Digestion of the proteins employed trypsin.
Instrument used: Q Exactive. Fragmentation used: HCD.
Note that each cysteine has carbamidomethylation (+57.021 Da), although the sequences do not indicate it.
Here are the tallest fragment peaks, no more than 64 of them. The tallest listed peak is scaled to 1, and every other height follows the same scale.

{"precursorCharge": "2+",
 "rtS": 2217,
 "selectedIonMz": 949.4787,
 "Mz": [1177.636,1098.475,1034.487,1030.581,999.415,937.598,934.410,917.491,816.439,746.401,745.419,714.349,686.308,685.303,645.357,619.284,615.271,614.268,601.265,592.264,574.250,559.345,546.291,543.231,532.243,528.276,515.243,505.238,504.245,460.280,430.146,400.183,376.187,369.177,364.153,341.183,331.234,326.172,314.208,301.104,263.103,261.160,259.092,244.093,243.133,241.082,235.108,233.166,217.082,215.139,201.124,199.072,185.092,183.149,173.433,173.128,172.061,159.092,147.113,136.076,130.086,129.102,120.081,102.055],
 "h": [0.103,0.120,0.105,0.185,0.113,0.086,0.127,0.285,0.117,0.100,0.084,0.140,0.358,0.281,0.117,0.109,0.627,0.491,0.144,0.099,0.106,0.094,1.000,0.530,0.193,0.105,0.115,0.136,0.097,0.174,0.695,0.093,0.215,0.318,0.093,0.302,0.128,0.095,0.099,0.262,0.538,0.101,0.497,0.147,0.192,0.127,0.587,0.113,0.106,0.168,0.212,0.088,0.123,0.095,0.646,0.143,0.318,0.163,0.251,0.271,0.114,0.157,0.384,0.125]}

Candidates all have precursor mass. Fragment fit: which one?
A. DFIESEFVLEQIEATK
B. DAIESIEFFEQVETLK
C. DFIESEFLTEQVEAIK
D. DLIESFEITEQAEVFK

C, sequence DFIESEFLTEQVEAIK.

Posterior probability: 0.99
Peak labels: a2 at 235.108, b2 at 263.103, imm(F) at 120.081, y8 at 917.491, y1 at 147.113, b3 at 376.187, y9 at 1030.581, y4 at 460.280, y1-H2O at 129.102, b4 at 505.238, y3 at 331.234, imm(E) at 102.055, y7 at 816.439, y1-NH3 at 130.086, b5-H2O at 574.250, y10 at 1177.636, y3-NH3 at 314.208, b5 at 592.264, y5 at 559.345, internal SEF at 364.153